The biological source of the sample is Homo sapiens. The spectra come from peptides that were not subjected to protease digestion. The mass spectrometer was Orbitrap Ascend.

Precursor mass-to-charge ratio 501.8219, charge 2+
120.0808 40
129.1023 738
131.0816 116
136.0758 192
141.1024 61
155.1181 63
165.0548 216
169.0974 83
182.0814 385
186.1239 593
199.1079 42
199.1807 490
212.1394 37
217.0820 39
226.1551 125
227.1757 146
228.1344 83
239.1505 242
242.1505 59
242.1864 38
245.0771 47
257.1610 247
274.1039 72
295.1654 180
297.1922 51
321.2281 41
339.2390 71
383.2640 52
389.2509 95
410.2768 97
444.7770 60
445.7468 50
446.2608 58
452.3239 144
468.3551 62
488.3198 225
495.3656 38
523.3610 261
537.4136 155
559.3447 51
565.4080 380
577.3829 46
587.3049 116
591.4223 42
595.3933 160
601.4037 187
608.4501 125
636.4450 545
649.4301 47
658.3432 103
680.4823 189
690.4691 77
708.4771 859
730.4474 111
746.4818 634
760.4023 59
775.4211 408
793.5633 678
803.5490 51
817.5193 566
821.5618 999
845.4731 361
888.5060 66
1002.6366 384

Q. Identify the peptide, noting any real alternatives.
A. GKAPKLLIY
Match confidence: almost certain
Lower-ranked matches: none

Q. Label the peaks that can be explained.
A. 821.5618 (b8); 708.4771 (b7); 793.5633 (a8); 746.4818 (y6); 186.1239 (b2); 817.5193 (y7); 199.1807 (internal-LL-CO); 182.0814 (y1); 1002.6366 (prec); 565.4080 (internal-PKLLI); 257.1610 (b3); 239.1505 (b3-H2O); 136.0758 (Imm-Y); 680.4823 (a7); 295.1654 (y2); 595.3933 (b6); 227.1757 (internal-LL); 452.3239 (internal-PKLL); 226.1551 (internal-PK); 410.2768 (internal-APKL); 169.0974 (b2-NH3); 690.4691 (b7-H2O); 339.2390 (internal-PKL); 468.3551 (internal-KLLI); 297.1922 (internal-KAP); 803.5490 (b8-H2O); 649.4301 (y5); 577.3829 (b6-H2O); 242.1864 (internal-KL)

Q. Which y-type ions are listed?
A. y1, y2, y5, y6 and y7.

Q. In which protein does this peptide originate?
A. Immunoglobulin kappa variable 1D-12 (IGKV1D-12, P01611), residues 63 to 71 (shared; other genes: 9).

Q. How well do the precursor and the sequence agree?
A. Error in ppm: +1.9 (calculated m/z 501.8210).